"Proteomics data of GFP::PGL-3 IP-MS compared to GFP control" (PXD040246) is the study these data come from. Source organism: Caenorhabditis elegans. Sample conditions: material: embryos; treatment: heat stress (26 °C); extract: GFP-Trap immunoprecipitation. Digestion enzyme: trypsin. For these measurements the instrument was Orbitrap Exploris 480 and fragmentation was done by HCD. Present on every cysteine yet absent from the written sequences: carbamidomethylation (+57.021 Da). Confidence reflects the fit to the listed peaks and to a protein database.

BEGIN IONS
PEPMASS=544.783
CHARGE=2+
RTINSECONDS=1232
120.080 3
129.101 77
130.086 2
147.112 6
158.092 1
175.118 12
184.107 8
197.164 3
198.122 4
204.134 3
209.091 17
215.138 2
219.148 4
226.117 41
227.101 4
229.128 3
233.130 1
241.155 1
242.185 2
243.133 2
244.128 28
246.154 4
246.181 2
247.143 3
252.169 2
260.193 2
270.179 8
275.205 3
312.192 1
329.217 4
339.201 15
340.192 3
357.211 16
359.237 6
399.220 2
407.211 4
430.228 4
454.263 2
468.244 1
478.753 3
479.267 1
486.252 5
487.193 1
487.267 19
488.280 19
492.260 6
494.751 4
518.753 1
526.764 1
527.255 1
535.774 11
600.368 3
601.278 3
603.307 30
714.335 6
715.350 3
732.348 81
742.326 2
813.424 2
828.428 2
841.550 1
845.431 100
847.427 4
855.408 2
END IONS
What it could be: {"DKLEDEIAR": "firm, 99%"}
Modified residues: none; Formula: C45H77N13O18; Monoisotopic mass: 1087.5510 Da; Bonds covered: 8 of 8; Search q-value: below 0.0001; Protein's organism: Caenorhabditis elegans; Measured neutral mass: 1087.551 Da; Order taken from the database: none
Peak annotations: 175.118 = y1, 246.154 = y2, 359.237 = y3, 488.280 = y4, 603.307 = y5, 732.348 = y6, 845.431 = y7, 487.267 = y8^2, 244.128 = b2, 357.211 = b3, 486.252 = b4, 601.278 = b5, 158.092 = y1-17, 229.128 = y2-17, 714.335 = y6-18, 478.753 = y8-17^2, 226.117 = b2-18, 227.101 = b2-17, 339.201 = b3-18, 468.244 = b4-18, 329.217 = a3, 535.774 = p-18^2, 215.138 = internal LE-28, 242.185 = internal KL, 243.133 = internal LE